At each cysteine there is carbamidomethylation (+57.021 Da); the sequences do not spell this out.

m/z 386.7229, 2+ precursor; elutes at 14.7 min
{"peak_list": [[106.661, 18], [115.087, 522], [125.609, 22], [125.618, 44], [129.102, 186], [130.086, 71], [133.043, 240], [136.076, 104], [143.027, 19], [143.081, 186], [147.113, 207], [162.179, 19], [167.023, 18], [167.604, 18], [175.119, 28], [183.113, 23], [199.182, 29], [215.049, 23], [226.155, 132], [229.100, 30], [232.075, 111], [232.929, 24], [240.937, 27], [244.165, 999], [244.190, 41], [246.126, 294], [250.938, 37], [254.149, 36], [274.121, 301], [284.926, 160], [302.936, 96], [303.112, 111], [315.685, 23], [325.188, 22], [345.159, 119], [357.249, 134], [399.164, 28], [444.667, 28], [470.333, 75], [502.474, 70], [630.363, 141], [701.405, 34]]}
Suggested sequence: AACLLPK, probability 99%
Chemical formula: C34H61N9O9S; Matched intensity: 80%; Bonds covered: 6 of 6; From protein: Albumin (ALB, P02768); Protein positions: 199-205; Taxon: Homo sapiens; Residues the ladder does not order: none
Matched peaks:
115.09 a2
129.10 y1-H2O
130.09 y1-NH3
133.04 imm(C(cam))
143.08 b2
147.11 y1
226.16 y2-H2O
232.08 internal-AC
244.17 y2
246.13 internal-CL-CO
274.12 internal-CL
303.11 b3
315.69 y5++
345.16 internal-ACL
357.25 y3
470.33 y4
630.36 y5
701.41 y6

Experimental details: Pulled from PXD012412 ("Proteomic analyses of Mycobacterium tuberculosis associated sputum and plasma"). Species in the dataset: Mycobacterium tuberculosis and Homo sapiens. Digestion protease: trypsin. The mass spectrometer used was Q Exactive, with HCD as the fragmentation method.